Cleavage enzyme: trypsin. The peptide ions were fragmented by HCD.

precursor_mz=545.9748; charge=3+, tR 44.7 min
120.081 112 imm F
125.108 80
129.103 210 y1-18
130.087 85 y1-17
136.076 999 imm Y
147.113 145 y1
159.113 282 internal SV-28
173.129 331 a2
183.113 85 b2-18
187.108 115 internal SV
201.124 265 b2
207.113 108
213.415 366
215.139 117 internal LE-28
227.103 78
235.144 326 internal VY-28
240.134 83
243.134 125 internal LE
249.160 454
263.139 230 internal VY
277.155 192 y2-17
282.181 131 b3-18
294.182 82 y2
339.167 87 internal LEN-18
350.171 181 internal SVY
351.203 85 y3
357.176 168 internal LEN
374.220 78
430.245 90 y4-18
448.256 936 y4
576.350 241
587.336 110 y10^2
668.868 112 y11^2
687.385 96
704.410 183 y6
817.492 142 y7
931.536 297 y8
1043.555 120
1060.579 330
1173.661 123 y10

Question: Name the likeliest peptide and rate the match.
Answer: LSVYLENLQKPGFK [0.99]

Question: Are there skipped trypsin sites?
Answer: Missed cleavages: none.

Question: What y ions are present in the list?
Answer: y1, y2, y3, y4, y6, y7, y8, y10 and y11.

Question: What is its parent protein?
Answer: T-cell activation inhibitor, mitochondrial (TCAIM, Q8N3R3, Homo sapiens), residues 65 to 78.